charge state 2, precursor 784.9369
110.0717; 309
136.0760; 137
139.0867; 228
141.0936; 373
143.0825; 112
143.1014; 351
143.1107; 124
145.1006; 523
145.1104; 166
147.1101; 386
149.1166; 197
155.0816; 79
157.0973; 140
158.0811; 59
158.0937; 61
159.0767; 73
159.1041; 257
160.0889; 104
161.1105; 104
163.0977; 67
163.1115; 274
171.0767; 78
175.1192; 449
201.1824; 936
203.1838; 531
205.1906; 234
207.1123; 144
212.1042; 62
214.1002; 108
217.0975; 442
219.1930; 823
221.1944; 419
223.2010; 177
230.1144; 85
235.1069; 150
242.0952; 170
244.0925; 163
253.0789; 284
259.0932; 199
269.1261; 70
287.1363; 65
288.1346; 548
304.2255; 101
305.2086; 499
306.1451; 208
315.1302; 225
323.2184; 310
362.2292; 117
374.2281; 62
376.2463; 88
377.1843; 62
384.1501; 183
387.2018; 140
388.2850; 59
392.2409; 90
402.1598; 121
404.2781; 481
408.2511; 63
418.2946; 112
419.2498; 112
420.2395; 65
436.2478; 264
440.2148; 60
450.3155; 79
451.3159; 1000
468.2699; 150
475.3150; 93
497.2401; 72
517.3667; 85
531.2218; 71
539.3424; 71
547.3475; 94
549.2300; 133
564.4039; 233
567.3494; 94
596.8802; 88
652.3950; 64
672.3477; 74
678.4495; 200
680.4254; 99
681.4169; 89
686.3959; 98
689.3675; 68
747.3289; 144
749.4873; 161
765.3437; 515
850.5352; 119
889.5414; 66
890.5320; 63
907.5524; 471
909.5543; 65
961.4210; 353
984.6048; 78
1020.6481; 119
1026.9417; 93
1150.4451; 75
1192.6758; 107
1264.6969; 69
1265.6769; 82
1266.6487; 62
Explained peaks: 451.3159 = y1 +K[+304.2054]; 564.4039 = y2 +I; 678.4495 = y3 +N; 749.4873 = y4 +A; 850.5352 = y5 +T; 907.5524 = y6 +G; 1020.6481 = y7 +I; 1192.6758 = y9 +GD; 235.1069 = b2 +FS; 306.1451 = b3 +A; 377.1843 = b4 +A; 549.2300 = b6 +GD; 889.5414 = y6-H2O; 890.5320 = y6-NH3; 217.0975 = b2-H2O; 288.1346 = b3-H2O; 531.2218 = b6-H2O; 207.1123 = a2; 212.1042 = int. SAA-H2O; 230.1144 = int. SAA; 244.0925 = int. AGD; 269.1261 = int. TAN-H2O; 287.1363 = int. TAN; 315.1302 = int. AAGD
Matches:
1) FSAAGDIGTANIK[+304.2054] | 99%
Modifications: an iTRAQ 8-plex tag on K13
Chemical formula: C62[13C]7H113N18[15N]O22
Calculated mass: 1567.8513 Da
Error: +5.1 ppm
Backbone bonds with an ion: 10 of 12
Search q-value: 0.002
Observed mass: 1567.859 Da
Residues the ladder does not order: F1-S2, G5-D6

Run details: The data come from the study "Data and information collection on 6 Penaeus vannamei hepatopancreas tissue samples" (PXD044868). Species sampled: Penaeus vannamei. Conditions of this sample: material: hepatopancreas; treatment: white spot syndrome virus infection; time: 12 h post infection. Peptides were produced with trypsin as the protease. Source instrument: Q Exactive HF.